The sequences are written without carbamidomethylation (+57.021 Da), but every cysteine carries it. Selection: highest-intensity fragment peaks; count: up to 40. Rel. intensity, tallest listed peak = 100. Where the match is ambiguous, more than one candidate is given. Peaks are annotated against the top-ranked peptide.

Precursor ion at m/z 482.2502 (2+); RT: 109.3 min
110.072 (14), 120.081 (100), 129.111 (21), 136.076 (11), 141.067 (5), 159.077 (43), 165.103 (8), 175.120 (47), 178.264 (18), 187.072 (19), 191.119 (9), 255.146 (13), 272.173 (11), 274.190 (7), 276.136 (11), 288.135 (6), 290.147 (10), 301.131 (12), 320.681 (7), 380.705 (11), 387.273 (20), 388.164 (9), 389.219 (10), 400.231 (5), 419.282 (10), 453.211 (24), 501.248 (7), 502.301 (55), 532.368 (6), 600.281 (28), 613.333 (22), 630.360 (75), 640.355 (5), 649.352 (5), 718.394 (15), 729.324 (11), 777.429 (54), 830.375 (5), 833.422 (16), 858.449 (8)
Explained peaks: 175.120 y1+ +R | 274.190 y2+ +V | 387.273 y3+ +L | 502.301 y4+ +D | 630.360 y5+ +Q | 777.429 y6+ +F | 389.219 y6++ | 187.072 b2+ +DA | 613.333 y5-NH3+ | 380.705 y6-NH3++ | 159.077 a2+ | 276.136 internal FQ | 120.081 immonium F
Matches:
- DAFQDLVR, probability 0.99
Error: +3.8 ppm
Explained intensity: 61%
Source protein: Elongation factor Ts (tsf, Q2K8Y6)
Protein's organism: Rhizobium etli
Residues the ladder does not order: D1-A2

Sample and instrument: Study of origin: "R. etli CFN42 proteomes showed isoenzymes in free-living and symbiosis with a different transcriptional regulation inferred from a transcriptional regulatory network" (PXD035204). The specimen is from Rhizobium etli CFN 42. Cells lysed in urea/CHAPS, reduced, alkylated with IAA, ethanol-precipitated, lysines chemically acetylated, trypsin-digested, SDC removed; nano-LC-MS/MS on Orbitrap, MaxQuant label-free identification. Recorded for this sample: strain: CFN42; material: bacteroids from root nodules; setting: symbiosis with Phaseolus vulgaris; time: 18 days post-inoculation. Proteolytic enzyme: trypsin. Spectra were recorded on LTQ using HCD fragmentation.